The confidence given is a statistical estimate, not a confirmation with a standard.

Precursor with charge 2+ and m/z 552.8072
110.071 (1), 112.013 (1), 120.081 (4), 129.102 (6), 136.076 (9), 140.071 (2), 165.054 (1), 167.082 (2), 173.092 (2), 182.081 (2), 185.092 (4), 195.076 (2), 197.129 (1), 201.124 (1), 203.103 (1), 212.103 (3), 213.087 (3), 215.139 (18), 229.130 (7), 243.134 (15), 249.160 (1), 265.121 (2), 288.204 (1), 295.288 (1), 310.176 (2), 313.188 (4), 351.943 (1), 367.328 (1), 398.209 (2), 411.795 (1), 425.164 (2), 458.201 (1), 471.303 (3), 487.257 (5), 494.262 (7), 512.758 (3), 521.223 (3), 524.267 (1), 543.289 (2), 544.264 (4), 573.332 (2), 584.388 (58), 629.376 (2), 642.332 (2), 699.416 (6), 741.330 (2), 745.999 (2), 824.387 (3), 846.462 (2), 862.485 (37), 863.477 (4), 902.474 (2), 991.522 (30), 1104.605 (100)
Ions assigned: y2 = 288.20, y5 = 584.39, y6 = 699.42, y7 = 862.49, y8 = 991.52, b2 = 243.13, b4 = 521.22, b8(2+) = 487.26, a2 = 215.14, precursor = 1104.61, int(DP-CO) = 185.09, int(DP) = 213.09, Y immonium = 136.08
Suggested sequence: LEYDPAKRI [confident, 99%]
Precursor error: +2.1 ppm
Matched intensity: 75%
Protein: Dual specificity protein kinase CLK1 (CLK1, P49759)
Location: 458-466

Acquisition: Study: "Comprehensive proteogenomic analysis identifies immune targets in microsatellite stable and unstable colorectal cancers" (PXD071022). organism=Homo sapiens. Sample details: material: primary tumor tissue (large intestine); clinical group: mucinous adenocarcinoma; extract: HLA class I peptides (W6/32 immunoprecipitation). Digestion enzyme: none used. The measurements were made on Orbitrap Ascend.